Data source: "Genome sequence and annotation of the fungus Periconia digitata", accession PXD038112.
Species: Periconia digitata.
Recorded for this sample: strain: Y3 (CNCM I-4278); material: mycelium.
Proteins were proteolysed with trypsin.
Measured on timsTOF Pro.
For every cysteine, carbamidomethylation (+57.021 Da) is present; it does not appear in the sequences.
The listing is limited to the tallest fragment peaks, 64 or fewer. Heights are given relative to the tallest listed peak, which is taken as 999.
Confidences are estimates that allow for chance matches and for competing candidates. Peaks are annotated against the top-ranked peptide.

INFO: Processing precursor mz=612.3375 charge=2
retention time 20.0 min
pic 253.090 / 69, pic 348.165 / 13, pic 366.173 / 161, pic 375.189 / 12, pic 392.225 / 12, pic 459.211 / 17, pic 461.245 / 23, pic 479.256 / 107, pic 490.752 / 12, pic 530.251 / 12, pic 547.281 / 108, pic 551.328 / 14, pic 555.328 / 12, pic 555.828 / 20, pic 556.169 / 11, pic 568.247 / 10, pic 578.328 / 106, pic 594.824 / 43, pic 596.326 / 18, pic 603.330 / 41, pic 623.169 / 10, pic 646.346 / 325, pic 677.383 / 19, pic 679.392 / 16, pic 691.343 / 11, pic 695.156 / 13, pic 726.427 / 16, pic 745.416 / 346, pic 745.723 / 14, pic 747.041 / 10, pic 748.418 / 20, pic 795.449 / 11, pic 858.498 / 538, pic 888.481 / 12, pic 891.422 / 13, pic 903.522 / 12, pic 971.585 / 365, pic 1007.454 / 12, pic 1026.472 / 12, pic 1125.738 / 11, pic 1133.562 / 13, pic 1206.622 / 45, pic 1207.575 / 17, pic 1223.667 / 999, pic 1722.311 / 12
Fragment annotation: 375.189 = y3, 547.281 = y5, 646.346 = y6, 745.416 = y7, 858.498 = y8, 971.585 = y9, 253.090 = b2, 366.173 = b3, 479.256 = b4, 578.328 = b5, 677.383 = b6, 748.418 = b7, 459.211 = y4-NH3, 530.251 = y5-NH3, 348.165 = b3-H2O, 461.245 = b4-H2O, 603.330 = p-H2O 2+, 1223.667 = p
Best candidate: DHLLVVATAER
Confidence: near certain
Calculated monoisotopic mass: 1222.6670 Da
Error: -5.3 ppm
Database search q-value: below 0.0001
Protein: Poly(A)+ RNA export protein (PDIGIT_LOCUS11850, A0A9W4UM52)
Position in protein: 186-196
Observed mass: 1222.660 Da